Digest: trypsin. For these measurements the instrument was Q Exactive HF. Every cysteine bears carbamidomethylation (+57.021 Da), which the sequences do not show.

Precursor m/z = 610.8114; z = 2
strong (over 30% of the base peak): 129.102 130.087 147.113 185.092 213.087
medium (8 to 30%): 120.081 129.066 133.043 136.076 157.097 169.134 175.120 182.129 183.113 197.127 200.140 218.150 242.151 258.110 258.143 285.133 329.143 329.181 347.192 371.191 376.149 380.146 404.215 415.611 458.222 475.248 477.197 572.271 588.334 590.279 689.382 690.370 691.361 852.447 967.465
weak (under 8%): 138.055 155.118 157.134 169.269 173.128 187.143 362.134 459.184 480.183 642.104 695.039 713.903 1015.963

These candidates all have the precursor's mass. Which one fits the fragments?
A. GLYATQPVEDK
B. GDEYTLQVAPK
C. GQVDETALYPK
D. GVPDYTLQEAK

GVPDYTLQEAK (D).

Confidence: confident, 99%
Fragment ions:
m/z 129.102: a2
m/z 130.087: y1-NH3
m/z 136.076: immonium Y
m/z 147.113: y1
m/z 157.097: b2
m/z 169.134: internal VP-CO
m/z 185.092: internal PD-CO
m/z 197.127: internal VP
m/z 200.140: y2-H2O
m/z 213.087: internal PD
m/z 218.150: y2
m/z 242.151: internal LQ
m/z 258.110: internal QE
m/z 329.143: internal QEA
m/z 329.181: y3-H2O
m/z 347.192: y3
m/z 362.134: internal DYT-H2O
m/z 371.191: internal LQE
m/z 376.149: internal PDY
m/z 380.146: internal DYT
m/z 458.222: y4-NH3
m/z 475.248: y4
m/z 477.197: internal PDYT
m/z 588.334: y5
m/z 590.279: internal PDYTL
m/z 689.382: y6
m/z 852.447: y7
m/z 967.465: y8